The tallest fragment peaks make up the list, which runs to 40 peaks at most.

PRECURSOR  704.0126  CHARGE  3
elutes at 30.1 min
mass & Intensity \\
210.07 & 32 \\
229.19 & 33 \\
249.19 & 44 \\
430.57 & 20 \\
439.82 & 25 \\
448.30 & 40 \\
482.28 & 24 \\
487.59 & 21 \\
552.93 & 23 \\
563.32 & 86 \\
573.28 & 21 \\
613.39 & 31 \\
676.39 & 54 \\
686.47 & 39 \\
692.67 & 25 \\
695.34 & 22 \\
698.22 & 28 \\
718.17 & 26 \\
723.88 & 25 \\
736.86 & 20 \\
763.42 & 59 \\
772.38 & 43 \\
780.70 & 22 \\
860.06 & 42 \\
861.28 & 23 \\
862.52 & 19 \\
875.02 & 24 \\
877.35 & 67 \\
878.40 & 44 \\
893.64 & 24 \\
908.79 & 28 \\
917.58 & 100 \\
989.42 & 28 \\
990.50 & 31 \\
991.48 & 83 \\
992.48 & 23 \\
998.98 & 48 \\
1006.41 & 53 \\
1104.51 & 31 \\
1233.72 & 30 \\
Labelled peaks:
* 448.30 = y(4)
* 563.32 = y(5) +D
* 676.39 = y(6) +I
* 763.42 = y(7) +S
* 877.35 = y(8) +N
* 1006.41 = y(9) +E
* 860.06 = y(15)++
* 917.58 = y(16)++ +D
* 998.98 = y(17)++ +Y
* 439.82 = b(7)++
* 991.48 = b(8) +L
* 1104.51 = b(9) +L
* 552.93 = b(9)++
* 1233.72 = b(10) +E
* 718.17 = b(12)++ +NS
* 229.19 = y(2)-NH3
* 989.42 = y(9)-NH3
* 249.19 = a(2)
* 698.22 = precursor-H2O+++
* 992.48 = b(8) iso1
Best hit: IYDDRQSLLENSIDMAAR, 0.99
Calculated mass: 2109.0161 Da
Explained intensity: 63%
Bond coverage: 11 of 17
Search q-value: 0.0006
Protein: Delta(3,5)-Delta(2,4)-dienoyl-CoA isomerase, mitochondrial (CELE_Y25C1A.13, Q9TYL2)
Residues: 218-235
Species: Caenorhabditis elegans
Observed mass: 2109.016 Da

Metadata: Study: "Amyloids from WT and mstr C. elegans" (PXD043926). The sample analysed here came from Caenorhabditis elegans. Experimental condition: strain: N2; genotype: wild type; material: whole worms; time: young adult; extract: amyloid enrichment (water-recovered, NaCl-precipitated insoluble fraction). Proteolysis: trypsin. The spectra come from Orbitrap Fusion Lumos, and fragmentation was by HCD. Fragment tolerance: 0.5 m/z.